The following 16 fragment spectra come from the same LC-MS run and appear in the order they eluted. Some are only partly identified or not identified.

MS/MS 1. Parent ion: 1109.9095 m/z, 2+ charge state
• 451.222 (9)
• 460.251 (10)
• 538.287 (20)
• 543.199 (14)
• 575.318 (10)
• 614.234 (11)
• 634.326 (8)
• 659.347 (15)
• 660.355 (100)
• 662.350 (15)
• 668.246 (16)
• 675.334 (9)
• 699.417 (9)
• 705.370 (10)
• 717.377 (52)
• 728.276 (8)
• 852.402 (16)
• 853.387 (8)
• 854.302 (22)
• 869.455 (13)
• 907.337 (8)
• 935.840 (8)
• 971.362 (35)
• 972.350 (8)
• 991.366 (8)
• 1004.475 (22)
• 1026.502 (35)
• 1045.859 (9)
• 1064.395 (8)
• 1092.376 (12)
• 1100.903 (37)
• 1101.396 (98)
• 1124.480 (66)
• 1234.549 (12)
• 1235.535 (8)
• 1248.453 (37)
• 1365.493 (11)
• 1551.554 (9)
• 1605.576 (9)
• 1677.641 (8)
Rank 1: C[Carbamidomethyl]STGHANNEPC[Carbamidomethyl]HGEGSC[Carbamidomethyl]GC[Carbamidomethyl]K - 90%
Matched intensity: 40%; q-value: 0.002; Neutral mass: 2217.804 Da
Fragment annotation: {"1101.396": "precursor-NH3++", "1100.903": "precursor-H2O++", "1248.453": "y11+", "971.362": "b9+", "854.302": "y8+", "668.246": "y6+", "543.199": "b5+", "614.234": "b6+", "1365.493": "b12+", "1605.576": "y14+", "1551.554": "b14+", "991.366": "y9+", "935.840": "y17++", "907.337": "y16++", "728.276": "b7+"}

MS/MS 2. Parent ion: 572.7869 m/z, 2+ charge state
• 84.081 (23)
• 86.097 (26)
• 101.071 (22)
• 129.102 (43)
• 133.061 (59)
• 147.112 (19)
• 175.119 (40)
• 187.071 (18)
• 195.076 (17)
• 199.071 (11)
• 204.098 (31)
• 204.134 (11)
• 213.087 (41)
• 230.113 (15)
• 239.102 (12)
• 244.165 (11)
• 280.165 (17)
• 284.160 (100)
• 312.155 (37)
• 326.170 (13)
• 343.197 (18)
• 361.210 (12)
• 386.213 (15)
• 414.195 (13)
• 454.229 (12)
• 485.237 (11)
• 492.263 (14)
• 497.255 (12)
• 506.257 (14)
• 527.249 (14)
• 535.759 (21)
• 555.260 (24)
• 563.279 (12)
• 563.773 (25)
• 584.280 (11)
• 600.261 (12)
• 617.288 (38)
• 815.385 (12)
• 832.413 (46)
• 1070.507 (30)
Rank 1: [Carbamidomethyl]-SARPDSEAVR - 25% / SARPD[Carbamidomethyl]SEAVR - 5% / anything else - 70%
Neutral mass: 1143.559 Da
Fragment annotation (top candidate): {"175.119": "y1+", "563.773": "precursor-H2O++", "584.280": "b5+"}

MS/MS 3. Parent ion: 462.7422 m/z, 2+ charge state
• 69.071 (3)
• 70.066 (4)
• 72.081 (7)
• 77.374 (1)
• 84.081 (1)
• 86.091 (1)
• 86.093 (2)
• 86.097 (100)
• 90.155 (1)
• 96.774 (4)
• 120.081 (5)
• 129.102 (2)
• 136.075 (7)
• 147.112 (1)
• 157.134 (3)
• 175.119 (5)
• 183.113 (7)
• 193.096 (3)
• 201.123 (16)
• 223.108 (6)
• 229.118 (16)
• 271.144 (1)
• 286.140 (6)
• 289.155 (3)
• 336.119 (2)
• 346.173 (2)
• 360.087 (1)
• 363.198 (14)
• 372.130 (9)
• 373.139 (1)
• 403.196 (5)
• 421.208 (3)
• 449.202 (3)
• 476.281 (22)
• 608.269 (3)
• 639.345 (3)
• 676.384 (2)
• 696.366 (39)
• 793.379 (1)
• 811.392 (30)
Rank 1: IDGYLSTR - 99%
Matched intensity: 78%; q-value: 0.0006; Neutral mass: 923.470 Da
Fragment annotation: {"86.097": "Imm-L/I", "696.366": "y6+", "811.392": "y7+", "476.281": "y4+", "201.123": "a2+", "229.118": "b2+", "363.198": "y3+", "136.075": "Imm-Y", "286.140": "b3+", "175.119": "y1+", "421.208": "a4+", "639.345": "y5+", "449.202": "b4+", "346.173": "y3-NH3+", "336.119": "internal DGY", "793.379": "y7-H2O+"}

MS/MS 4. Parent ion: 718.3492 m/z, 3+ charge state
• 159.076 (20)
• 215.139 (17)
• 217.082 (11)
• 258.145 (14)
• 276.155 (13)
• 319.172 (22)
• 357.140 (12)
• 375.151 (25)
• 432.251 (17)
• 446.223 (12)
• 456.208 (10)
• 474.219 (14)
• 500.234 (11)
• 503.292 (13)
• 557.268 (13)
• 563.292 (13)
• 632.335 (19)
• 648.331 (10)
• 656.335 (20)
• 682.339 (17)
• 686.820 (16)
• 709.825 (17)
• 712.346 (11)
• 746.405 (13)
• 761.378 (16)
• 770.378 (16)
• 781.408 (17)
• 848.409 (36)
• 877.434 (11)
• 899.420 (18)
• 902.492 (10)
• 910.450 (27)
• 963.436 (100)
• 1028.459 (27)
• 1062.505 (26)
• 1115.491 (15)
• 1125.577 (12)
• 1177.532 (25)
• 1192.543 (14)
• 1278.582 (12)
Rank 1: [Carbamidomethyl]-RVDEVNEESKEVSYGVEK - 60% / RVDE[Carbamidomethyl]VNEESKEVSYGVEK - 5% / RVD[Carbamidomethyl]EVNEESKEVSYGVEK - 5% / anything else - 30%
Neutral mass: 2152.026 Da
Fragment annotation (top candidate): {"1028.459": "b8+", "910.450": "y8+", "656.335": "b5+", "899.420": "b7+", "682.339": "y6+", "781.408": "y7+", "770.378": "b6+", "686.820": "b11++", "1115.491": "b9+", "258.145": "y2-H2O+", "474.219": "internal EESK", "563.292": "y10++", "276.155": "y2+", "557.268": "b4+", "1125.577": "y10+", "712.346": "precursor-H2O+++"}

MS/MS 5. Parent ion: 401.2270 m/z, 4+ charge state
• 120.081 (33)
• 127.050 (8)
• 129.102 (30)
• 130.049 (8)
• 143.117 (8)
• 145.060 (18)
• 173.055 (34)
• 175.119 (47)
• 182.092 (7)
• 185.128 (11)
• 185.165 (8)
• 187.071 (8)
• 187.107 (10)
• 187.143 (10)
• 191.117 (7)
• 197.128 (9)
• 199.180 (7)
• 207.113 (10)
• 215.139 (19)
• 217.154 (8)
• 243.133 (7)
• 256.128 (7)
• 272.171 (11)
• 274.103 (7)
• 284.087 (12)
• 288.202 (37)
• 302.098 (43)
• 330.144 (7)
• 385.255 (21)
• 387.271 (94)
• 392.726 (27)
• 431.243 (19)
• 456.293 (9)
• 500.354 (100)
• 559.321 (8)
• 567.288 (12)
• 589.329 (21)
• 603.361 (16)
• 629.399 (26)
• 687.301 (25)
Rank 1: VKELGDVSK[Carbamidomethyl]SDLVR - 25% / [Carbamidomethyl]-VKELGDVSKSDLVR - 10% / anything else - 65%
Neutral mass: 1600.879 Da
Fragment annotation (top candidate): {"387.271": "y3+", "175.119": "y1+", "589.329": "y5+", "431.243": "y7++"}

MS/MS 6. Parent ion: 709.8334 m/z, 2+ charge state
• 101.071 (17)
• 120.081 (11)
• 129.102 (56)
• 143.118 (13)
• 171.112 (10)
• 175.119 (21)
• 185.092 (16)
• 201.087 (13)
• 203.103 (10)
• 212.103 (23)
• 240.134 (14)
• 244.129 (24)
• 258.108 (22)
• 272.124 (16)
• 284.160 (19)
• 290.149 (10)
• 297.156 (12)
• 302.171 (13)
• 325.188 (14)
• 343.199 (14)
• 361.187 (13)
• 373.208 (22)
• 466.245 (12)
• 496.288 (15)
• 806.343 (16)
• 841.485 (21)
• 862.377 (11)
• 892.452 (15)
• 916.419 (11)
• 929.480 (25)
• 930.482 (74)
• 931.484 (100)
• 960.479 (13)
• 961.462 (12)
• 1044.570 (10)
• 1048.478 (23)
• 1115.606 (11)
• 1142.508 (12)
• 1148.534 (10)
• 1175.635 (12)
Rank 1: AEGISVEDDAVDAK - 85% / anything else - 15%
Matched intensity: 16%; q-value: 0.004; Neutral mass: 1417.652 Da
Fragment annotation: {"129.102": "y1-H2O+", "1048.478": "y10+", "258.108": "b3+", "201.087": "b2+", "862.377": "y8+"}

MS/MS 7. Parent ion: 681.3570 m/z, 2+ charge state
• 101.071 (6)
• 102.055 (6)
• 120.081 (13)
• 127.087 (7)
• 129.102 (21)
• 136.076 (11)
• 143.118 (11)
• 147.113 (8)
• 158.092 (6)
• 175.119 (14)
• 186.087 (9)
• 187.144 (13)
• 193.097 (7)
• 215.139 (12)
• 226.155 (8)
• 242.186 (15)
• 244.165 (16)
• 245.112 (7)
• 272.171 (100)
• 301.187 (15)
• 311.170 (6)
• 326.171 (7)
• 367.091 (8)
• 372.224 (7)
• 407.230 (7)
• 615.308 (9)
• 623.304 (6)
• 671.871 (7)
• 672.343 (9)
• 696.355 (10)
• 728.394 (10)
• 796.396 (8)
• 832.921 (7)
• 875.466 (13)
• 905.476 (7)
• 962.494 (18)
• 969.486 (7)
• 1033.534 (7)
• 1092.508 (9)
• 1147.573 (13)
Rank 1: LTNASFINE[Carbamidomethyl]APK - 45% / anything else - 55%
Neutral mass: 1360.699 Da
Fragment annotation: {"129.102": "y1-H2O+", "962.494": "y8+", "244.165": "y2+", "301.187": "a3+", "187.144": "a2+", "120.081": "Imm-F", "1147.573": "y10+", "875.466": "y7+", "215.139": "b2+", "728.394": "y6+", "615.308": "y5+", "226.155": "y2-H2O+", "147.113": "y1+", "1033.534": "y9+", "311.170": "b3-H2O+"}

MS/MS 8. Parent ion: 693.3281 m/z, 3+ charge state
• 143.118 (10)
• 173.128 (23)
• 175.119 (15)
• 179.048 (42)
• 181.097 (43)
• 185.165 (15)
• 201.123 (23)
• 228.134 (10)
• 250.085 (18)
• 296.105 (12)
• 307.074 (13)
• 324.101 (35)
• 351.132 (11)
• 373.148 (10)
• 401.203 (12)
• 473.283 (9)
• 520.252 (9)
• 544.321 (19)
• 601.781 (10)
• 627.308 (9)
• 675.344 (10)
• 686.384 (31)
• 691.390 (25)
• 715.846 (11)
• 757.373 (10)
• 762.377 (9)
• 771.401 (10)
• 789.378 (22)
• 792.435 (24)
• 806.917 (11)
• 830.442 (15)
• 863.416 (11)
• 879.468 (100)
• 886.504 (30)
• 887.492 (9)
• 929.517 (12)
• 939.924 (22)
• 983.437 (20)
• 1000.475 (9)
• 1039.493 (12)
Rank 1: AWTSEARAYC[Carbamidomethyl]STFANLAR selected as M+3 - 90%
Matched intensity: 30%; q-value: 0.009; Neutral mass: 2076.962 Da (M+3 peak)
Fragment annotation: {"879.468": "y8+", "691.390": "y6+", "792.435": "y7+", "544.321": "y5+", "175.119": "y1+", "1039.493": "y9+", "601.781": "y10++", "520.252": "y9++", "473.283": "y4+"}

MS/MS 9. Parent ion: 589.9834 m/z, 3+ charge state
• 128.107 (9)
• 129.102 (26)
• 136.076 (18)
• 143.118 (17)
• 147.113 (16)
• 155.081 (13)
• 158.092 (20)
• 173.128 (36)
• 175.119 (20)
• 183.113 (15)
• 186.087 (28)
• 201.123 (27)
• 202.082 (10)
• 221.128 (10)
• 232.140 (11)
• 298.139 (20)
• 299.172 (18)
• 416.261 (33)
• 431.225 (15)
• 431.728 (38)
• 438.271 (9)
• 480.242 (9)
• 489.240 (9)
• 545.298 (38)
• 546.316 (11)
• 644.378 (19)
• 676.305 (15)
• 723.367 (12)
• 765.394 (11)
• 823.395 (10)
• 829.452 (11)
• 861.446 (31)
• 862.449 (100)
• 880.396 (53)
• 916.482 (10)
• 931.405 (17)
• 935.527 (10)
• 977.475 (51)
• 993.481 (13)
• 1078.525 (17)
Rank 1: IGPGIGQGTASGGAVEGIAR - 90%
Matched intensity: 27%; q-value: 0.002; Neutral mass: 1766.928 Da
Fragment annotation: {"545.298": "y5+", "416.261": "y4+", "186.087": "internal GGA", "175.119": "y1+", "158.092": "y1-NH3+", "644.378": "y6+", "299.172": "internal IGQ", "143.118": "a2+", "829.452": "y9+", "202.082": "internal SGG", "916.482": "y10+", "438.271": "b5+"}

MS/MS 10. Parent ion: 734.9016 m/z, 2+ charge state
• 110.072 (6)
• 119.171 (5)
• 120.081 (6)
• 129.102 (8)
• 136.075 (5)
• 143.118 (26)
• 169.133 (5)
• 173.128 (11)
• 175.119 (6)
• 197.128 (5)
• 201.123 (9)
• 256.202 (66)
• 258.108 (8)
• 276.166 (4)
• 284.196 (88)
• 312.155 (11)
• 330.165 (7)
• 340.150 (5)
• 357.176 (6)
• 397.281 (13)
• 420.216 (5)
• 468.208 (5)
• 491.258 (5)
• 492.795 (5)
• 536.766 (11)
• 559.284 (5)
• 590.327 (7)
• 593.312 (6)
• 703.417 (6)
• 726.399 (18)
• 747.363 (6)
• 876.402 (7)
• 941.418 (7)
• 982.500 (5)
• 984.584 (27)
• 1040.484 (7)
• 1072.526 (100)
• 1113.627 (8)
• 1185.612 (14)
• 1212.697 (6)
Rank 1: [Carbamidomethyl]-LLIPVESTPGETR - 65% / anything else - 35%
Neutral mass: 1467.789 Da
Fragment annotation: {"1072.526": "y10+", "284.196": "b2+", "256.202": "a2+", "143.118": "a1+", "1185.612": "y11+", "397.281": "b3+", "536.766": "y10++", "876.402": "y8+", "593.312": "y11++", "175.119": "y1+", "747.363": "y7+", "559.284": "y5+", "197.128": "internal PV", "169.133": "internal PV-CO", "276.166": "y2+"}

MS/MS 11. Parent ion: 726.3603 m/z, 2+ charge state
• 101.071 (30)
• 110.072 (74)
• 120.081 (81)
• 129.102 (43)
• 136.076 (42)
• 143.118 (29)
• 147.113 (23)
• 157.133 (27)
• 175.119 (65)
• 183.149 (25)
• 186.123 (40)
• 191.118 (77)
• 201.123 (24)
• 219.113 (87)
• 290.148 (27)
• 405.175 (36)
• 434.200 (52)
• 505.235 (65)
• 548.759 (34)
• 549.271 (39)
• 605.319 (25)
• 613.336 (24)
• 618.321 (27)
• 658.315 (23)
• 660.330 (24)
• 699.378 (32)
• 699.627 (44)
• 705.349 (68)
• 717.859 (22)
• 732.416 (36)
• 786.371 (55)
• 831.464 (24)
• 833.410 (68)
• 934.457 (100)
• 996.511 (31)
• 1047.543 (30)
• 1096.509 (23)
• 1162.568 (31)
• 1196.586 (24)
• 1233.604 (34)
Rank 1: AFADLTQSIAGSDR - 99%
Matched intensity: 54%; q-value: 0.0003; Neutral mass: 1450.706 Da
Fragment annotation: {"934.457": "y9+", "219.113": "b2+", "120.081": "Imm-F", "191.118": "a2+", "705.349": "y7+", "833.410": "y8+", "175.119": "y1+", "505.235": "y5+", "434.200": "y4+", "405.175": "b4+", "1233.604": "y12+", "1162.568": "b12+", "101.071": "Imm-Q", "1047.543": "y10+", "290.148": "b3+", "618.321": "y6+", "201.123": "internal SI"}

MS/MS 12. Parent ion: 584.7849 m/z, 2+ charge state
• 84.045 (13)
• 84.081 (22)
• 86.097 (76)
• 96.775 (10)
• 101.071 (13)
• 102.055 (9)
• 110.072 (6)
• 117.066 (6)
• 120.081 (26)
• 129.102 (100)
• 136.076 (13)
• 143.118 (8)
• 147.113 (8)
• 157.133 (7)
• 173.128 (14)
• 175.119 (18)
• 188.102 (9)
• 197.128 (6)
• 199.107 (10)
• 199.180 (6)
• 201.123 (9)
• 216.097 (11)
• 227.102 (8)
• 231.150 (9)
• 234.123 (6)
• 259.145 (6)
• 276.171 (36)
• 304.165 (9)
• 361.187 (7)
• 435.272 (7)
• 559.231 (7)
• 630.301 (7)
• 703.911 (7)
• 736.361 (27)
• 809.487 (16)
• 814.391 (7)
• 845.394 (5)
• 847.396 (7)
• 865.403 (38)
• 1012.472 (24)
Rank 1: [Carbamidomethyl]-VFEGEDFLR - 80% / anything else - 20%
Neutral mass: 1167.555 Da
Fragment annotation: {"129.102": "a1+", "86.097": "Imm-L/I", "865.403": "y7+", "276.171": "a2+", "736.361": "y6+", "120.081": "Imm-F", "1012.472": "y8+", "175.119": "y1+", "84.045": "Imm-E-H2O", "102.055": "Imm-E", "304.165": "b2+", "847.396": "y7-H2O+", "435.272": "y3+"}

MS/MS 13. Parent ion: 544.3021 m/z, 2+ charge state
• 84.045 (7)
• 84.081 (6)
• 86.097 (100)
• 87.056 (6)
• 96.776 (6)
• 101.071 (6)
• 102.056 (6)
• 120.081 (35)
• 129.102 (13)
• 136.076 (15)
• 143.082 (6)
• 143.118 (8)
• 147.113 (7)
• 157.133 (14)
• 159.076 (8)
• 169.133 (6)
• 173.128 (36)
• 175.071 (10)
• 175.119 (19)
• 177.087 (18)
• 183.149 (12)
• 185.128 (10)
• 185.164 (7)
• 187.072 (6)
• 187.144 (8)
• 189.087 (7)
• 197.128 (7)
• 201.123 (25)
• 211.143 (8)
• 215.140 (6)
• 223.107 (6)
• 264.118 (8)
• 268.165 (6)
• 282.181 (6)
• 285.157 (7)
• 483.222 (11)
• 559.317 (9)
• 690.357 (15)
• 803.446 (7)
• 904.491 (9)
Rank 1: TVSPLALAASSA - 50% / anything else - 50%
Neutral mass: 1086.590 Da
Fragment annotation: {"86.097": "Imm-L/I", "173.128": "a2+", "201.123": "b2+", "177.087": "y2+", "264.118": "y3+", "159.076": "y2-H2O+", "282.181": "internal PLA"}

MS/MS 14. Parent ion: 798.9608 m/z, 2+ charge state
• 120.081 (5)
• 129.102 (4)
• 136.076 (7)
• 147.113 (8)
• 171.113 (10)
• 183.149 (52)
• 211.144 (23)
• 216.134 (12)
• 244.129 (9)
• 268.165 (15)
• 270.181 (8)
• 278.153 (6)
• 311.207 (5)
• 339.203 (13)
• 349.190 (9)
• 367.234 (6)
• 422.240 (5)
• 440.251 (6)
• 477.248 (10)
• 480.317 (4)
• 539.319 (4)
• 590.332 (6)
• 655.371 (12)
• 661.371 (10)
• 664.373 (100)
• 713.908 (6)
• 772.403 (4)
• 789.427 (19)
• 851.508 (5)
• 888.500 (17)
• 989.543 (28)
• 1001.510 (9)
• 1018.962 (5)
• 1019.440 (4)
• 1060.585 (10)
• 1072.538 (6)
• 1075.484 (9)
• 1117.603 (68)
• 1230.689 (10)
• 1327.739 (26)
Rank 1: LGVPIGATVQAIQAMK - 99%
Matched intensity: 86%; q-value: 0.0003; Neutral mass: 1595.907 Da
Fragment annotation: {"664.373": "y13++", "1117.603": "y11+", "183.149": "internal PI-CO", "989.543": "y9+", "1327.739": "y13+", "211.144": "internal PI", "789.427": "y7+", "888.500": "y8+", "268.165": "internal PIG", "339.203": "internal PIGA", "655.371": "y13-H2O++", "477.248": "y4+", "661.371": "y6+", "1060.585": "y10+", "1230.689": "y12+", "171.113": "b2+", "349.190": "y3+", "270.181": "b3+", "147.113": "y1+", "713.908": "y14++", "278.153": "y2+", "367.234": "b4+", "440.251": "internal PIGAT", "590.332": "y5+", "129.102": "y1-H2O+", "772.403": "y7-NH3+", "480.317": "b5+", "539.319": "internal PIGATV"}

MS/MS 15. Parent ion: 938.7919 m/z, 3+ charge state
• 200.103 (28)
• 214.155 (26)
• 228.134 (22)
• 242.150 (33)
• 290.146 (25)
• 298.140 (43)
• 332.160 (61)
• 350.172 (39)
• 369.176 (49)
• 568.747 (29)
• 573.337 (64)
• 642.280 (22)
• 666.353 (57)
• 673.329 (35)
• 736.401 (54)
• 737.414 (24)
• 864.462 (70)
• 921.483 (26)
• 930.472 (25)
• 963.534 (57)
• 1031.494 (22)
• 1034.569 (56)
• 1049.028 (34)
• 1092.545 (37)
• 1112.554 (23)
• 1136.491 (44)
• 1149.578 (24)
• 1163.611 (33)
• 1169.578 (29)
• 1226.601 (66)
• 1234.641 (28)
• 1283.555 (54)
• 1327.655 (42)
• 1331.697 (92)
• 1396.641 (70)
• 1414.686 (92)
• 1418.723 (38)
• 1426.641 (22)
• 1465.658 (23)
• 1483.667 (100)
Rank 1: [Carbamidomethyl]-IAEDTDRDYFLSPAEAVQYGLIDR - 45% / anything else - 55%
Neutral mass: 2813.354 Da
Fragment annotation: {"1483.667": "b12+", "1331.697": "y12+", "864.462": "y7+", "1396.641": "b11+", "573.337": "y5+", "963.534": "y8+", "666.353": "y12++", "1034.569": "y9+", "736.401": "y6+", "1283.555": "b10+", "369.176": "internal PAEA", "1136.491": "b9+", "298.140": "internal PAE", "1418.723": "y13+", "242.150": "b2+", "1163.611": "y10+", "568.747": "b9++", "1234.641": "y11+", "921.483": "y16++", "214.155": "a2+", "290.146": "y2+", "1465.658": "b12-H2O+", "642.280": "b10++", "228.134": "internal VQ"}

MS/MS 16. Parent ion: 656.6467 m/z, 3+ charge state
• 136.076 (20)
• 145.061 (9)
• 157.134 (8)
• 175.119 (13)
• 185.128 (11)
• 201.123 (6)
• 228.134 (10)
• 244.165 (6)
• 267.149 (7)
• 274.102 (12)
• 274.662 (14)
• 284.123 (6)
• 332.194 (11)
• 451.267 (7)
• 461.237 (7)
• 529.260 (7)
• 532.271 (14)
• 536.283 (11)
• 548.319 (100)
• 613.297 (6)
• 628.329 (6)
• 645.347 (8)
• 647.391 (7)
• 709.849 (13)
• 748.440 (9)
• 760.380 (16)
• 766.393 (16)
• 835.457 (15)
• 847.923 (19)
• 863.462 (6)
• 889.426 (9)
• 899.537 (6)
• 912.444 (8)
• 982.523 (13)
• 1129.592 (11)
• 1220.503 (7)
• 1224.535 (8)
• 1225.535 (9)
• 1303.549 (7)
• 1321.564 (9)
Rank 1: SGEYLEVFGTDTVPYLR + a sodium ion in place of a proton (+21.982 Da) (site open) - 90%
Neutral mass: 1966.918 Da
Fragment annotation: {"548.319": "y4+", "136.076": "Imm-Y", "847.923": "y14++", "766.393": "y13++", "274.662": "y4++", "709.849": "y12++", "175.119": "y1+", "274.102": "b3+", "748.440": "y6+", "145.061": "b2+", "1321.564": "b12+", "912.444": "y15++", "647.391": "y5+", "451.267": "y3+", "1303.549": "b12-H2O+", "1220.503": "b11+", "461.237": "internal TVPY", "863.462": "y7+", "201.123": "internal TV"}

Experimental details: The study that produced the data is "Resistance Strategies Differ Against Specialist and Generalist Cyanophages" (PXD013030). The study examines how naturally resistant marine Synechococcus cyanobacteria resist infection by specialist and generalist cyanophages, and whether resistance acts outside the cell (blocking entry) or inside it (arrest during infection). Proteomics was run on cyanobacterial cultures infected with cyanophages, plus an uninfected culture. Recorded for this sample: organism: Synechococcus; treatment: cyanophage infection. Protease: trypsin. Mass spectrometer: Q Exactive. Fragmentation method: HCD.